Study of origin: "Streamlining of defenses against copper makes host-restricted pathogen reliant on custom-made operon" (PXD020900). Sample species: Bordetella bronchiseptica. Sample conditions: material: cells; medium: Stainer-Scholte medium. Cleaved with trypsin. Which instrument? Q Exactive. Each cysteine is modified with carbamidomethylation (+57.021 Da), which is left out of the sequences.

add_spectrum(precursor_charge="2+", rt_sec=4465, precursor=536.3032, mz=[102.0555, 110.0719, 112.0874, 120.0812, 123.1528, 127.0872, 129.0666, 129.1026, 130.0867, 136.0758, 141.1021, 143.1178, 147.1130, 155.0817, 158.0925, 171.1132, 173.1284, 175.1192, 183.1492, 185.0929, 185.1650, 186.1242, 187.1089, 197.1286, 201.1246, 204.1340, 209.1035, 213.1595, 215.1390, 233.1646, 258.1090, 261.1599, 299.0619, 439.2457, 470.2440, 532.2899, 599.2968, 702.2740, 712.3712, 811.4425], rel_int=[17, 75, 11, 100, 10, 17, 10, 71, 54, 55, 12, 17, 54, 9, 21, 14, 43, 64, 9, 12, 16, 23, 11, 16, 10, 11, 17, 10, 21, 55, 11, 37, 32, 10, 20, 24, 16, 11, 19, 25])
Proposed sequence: FIVIEHGTR (very strong, 99%)
Error: +4.3 ppm | Matched intensity: 45% | Bond coverage: 5 of 8 | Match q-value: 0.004 | Protein: Glyoxalase-like domain protein (L490_0933, A0ABR4RG90) | Neutral mass: 1070.592 Da | Residues the ladder does not order: F1-I2, H6-T8
Fragment assignments: 120.0812 (Imm-F) | 110.0719 (Imm-H) | 175.1192 (y1) | 233.1646 (a2) | 261.1599 (b2) | 811.4425 (y7) | 158.0925 (y1-NH3) | 470.2440 (y4) | 712.3712 (y6) | 102.0555 (Imm-E) | 599.2968 (y5) | 185.1650 (internal-IV-CO) | 112.0874 (Imm-R-NH3) | 213.1595 (internal-IV)